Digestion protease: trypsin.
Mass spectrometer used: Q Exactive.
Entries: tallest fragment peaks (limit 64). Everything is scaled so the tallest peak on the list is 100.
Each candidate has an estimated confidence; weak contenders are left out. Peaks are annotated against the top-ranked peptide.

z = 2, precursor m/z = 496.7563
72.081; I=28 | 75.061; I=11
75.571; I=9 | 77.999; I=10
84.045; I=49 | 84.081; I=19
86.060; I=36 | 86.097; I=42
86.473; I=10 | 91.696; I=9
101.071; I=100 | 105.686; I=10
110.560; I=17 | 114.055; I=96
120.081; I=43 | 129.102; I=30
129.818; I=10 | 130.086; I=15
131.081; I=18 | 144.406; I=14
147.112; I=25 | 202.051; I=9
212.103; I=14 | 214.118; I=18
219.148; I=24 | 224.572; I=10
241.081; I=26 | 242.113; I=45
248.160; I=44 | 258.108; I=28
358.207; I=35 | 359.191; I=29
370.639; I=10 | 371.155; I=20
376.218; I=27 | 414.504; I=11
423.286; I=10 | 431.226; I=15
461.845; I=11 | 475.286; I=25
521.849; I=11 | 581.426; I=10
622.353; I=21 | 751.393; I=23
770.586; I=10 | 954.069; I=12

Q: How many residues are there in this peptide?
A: Length: 8 residues.

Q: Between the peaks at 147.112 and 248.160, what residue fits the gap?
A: Between the peaks lies a gap of 101.048, matching threonine (T), for which the residue mass is 101.048.

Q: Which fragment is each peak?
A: y1 +K 147.112 | y2 +T 248.160 | y3 +Q 376.218 | y4 +V 475.286 | y5 +F 622.353 | y6 +E 751.393 | b1 +[Acetyl]-A 114.055 | b2 +Q 242.113 | b3 +E 371.155 | y1-H2O 129.102 | y1-NH3 130.086 | y3-H2O 358.207 | y3-NH3 359.191 | y7-H2O²⁺ 431.226 | a1 86.060 | a2 214.118 | int. QE 258.108 | imm. V 72.081 | imm. E-H2O 84.045 | imm. K-NH3 84.081 | imm. Q 101.071 | imm. F 120.081

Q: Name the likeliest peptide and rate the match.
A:
#1 [Acetyl]-AQEFVQTK (confident)

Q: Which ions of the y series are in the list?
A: y1, y2, y3, y4, y5 and y6.